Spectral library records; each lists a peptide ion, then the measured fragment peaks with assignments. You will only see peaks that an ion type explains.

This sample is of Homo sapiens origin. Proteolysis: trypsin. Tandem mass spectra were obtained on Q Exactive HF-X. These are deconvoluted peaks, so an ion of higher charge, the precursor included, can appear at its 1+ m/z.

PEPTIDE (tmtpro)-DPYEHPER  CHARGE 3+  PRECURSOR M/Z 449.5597
110.072 -- 100.0 immonium H,
136.076 -- 50.0 immonium Y,
158.093 -- 4.4 y1-NH3,
175.119 -- 52.5 y1,
199.108 -- 3.8 internal-PE-CO,
227.103 -- 7.0 internal-PE,
233.129 -- 15.6 internal-PY-CO,
235.119 -- 4.6 internal-HP,
249.098 -- 6.2 internal-EH-H2O,
261.124 -- 5.8 internal-PY,
267.109 -- 6.6 internal-EH,
304.161 -- 4.7 y2,
305.214 -- 8.7 intact tag,
383.204 -- 3.3 y3-H2O,
384.188 -- 13.5 y3-NH3,
401.214 -- 63.1 y3,
420.242 -- 77.8 b1,
517.295 -- 20.5 b2,
538.273 -- 40.9 y4,
649.304 -- 4.9 y5-H2O,
652.364 -- 7.8 a3,
667.316 -- 17.7 y5,
680.358 -- 12.2 b3,
781.407 -- 4.5 a4,
809.401 -- 11.3 b4,
830.380 -- 16.1 y6,
927.433 -- 22.4 y7
ID confidence: almost certain

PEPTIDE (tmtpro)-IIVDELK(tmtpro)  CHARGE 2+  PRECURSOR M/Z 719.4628
305.214 -- 40.3 intact tag,
328.187 -- 2.5 internal-IVD,
390.304 -- 45.8 a1,
418.299 -- 100.0 b1,
451.320 -- 52.0 y1,
457.229 -- 5.8 internal-IVDE,
503.389 -- 4.7 a2,
531.383 -- 53.7 b2,
564.405 -- 21.6 y2,
630.452 -- 26.0 b3,
675.437 -- 6.5 y3-H2O,
693.447 -- 31.0 y3,
745.479 -- 45.6 b4,
808.475 -- 27.7 y4,
846.527 -- 5.8 a5,
874.522 -- 38.8 b5,
907.543 -- 25.9 y5,
959.611 -- 3.2 a6,
987.607 -- 17.6 b6,
1020.627 -- 29.3 y6,
1437.918 -- 64.1 prec
ID confidence: almost certain